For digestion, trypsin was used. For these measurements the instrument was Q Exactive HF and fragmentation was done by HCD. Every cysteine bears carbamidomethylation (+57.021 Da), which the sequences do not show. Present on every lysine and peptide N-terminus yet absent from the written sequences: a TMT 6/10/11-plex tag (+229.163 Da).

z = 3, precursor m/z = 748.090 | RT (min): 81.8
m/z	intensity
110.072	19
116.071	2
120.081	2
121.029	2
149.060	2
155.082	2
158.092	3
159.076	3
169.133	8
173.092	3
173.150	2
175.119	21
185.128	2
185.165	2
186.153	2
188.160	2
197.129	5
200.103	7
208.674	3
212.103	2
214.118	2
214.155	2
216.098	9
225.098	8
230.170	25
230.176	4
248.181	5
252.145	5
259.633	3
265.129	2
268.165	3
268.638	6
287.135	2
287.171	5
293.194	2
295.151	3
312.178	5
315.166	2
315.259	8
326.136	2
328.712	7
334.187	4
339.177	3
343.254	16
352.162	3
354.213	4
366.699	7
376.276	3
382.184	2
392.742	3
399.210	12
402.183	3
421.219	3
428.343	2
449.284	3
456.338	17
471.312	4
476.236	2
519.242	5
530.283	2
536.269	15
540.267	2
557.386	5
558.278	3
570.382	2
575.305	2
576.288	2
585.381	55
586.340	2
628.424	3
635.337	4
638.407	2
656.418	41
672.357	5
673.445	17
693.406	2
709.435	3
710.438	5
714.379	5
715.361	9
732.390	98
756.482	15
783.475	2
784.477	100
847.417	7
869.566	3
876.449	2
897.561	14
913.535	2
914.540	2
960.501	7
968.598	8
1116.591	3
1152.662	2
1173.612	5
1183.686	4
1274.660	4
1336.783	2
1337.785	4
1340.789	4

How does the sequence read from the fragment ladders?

A precursor at m/z 748.090 with charge 3+ means a neutral mass of 2241.248 Da.

y ions, from the C-terminus, starting at water plus a proton (19.018):
y1 175.119: +156.101 = R
y2 312.178: +137.059 = H
y3 399.210: +87.032 = S
y4 536.269: +137.059 = H
y5 635.337: +99.068 = V
y6 732.390: +97.053 = P
y7 847.417: +115.027 = D
y8 960.501: +113.084 = L/I
y 1116.591: +156.090 = tentatively R, or G + V, order unknown
y 1173.612: +57.021 = G
y 1274.660: +101.048 = T
End of the y ladder to MH+: 967.60 = a gap (residues unknown)

b ladder as read from the N-terminus, with a proton (1.007) as the base:
b1 343.254: +342.247 = L/I with the terminal +229.16
b2 456.338: +113.084 = L/I
b3 585.381: +129.043 = E
b4 656.418: +71.037 = A
b5 784.477: +128.059 = Q
b6 897.561: +113.084 = L/I
b7 968.598: +71.037 = A
b 1183.686: +215.088 = tentatively N + T, or Q + S, order unknown

Joining the ladders at b 1183.686 and y 1116.591: 57.01 = G
Joining the ladders at b 1183.686 and y 960.501: 99.08 = V

With a calculated mass of 2241.243 Da, LLEAQIATGGVIDPVHSHR is the matched peptide. These steps cannot tell L from I.

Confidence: confident, 99%
Peak assignments:
175.119	y1
312.178	y2
399.210	y3
536.269	y4
268.638	y4++
635.337	y5
732.390	y6
366.699	y6++
847.417	y7
960.501	y8
530.283	y9++
1116.591	y10
1173.612	y11
1274.660	y12
343.254	b1
456.338	b2
585.381	b3
656.418	b4
784.477	b5
897.561	b6
968.598	b7
1183.686	b10
158.092	y1-NH3
295.151	y2-NH3
382.184	y3-NH3
519.242	y4-NH3
259.633	y4-H2O++
714.379	y6-H2O
715.361	y6-NH3
638.407	b4-H2O
315.259	a1
428.343	a2
557.386	a3
628.424	a4
756.482	a5
869.566	a6
155.082	int AT-H2O
159.076	int TG
169.133	int PV-CO
173.092	int AT
185.128	int IA
197.129	int PV
200.103	int AQ
214.118	int GGV
216.098	int TGG
225.098	int HS
287.135	int ATGG
315.166	int TGGV
334.187	int PVH
421.219	int PVHS
558.278	int PVHSH
110.072	imm H
230.170	whole tag